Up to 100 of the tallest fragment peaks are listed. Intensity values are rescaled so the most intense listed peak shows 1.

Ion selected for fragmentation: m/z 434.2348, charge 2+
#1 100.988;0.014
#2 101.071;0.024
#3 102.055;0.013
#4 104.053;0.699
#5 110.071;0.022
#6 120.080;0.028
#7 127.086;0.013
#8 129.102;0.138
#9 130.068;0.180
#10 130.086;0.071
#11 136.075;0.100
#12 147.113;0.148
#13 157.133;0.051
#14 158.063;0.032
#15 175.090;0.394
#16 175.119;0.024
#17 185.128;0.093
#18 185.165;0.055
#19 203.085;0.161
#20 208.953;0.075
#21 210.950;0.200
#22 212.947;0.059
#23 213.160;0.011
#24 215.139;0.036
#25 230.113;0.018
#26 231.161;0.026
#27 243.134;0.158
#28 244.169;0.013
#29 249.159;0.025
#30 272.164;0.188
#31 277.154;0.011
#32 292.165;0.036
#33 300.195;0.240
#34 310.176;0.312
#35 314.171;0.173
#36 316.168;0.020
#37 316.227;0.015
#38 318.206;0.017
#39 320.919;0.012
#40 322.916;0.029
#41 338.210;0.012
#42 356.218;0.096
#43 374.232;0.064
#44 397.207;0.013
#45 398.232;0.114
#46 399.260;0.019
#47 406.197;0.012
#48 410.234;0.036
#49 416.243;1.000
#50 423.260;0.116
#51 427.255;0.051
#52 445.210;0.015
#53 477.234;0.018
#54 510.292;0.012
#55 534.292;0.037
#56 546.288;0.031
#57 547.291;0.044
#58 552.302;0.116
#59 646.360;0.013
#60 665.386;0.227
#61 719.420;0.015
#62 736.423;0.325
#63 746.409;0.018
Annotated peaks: y1+ = 147.11, y2+ = 310.18, y3+ = 423.26, y4+ = 552.30, y5+ = 665.39, y6+ = 736.42, b2+ = 203.09, b3+ = 316.17, b4+ = 445.21, y1-H2O+ = 129.10, y1-NH3+ = 130.09, y2-H2O+ = 292.17, y4-H2O+ = 534.29, a2+ = 175.09, AL-CO internal = 157.13, AL internal = 185.13, LE-CO internal = 215.14, LE internal = 243.13, IY-CO internal = 249.16, IY internal = 277.15, ALE internal = 314.17, LEI internal = 356.22, EIY internal = 406.20, ALEI internal = 427.26, imm(E) = 102.06, imm(M) = 104.05, imm(Y) = 136.08
Likeliest peptide: MALEIYK
ID confidence: firm
Other possibilities: none
Mods: none
Molecular formula: C40H66N8O11S
Monoisotopic mass: 866.4572 Da
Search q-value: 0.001
Neutral mass: 866.455 Da
Residues whose order the peaks leave open: none

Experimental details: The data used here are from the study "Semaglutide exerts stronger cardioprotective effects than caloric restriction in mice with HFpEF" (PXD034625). The specimen is from Mus musculus. Experimental condition: material: blood plasma. The proteins were cleaved with trypsin. Precursors were fragmented using HCD.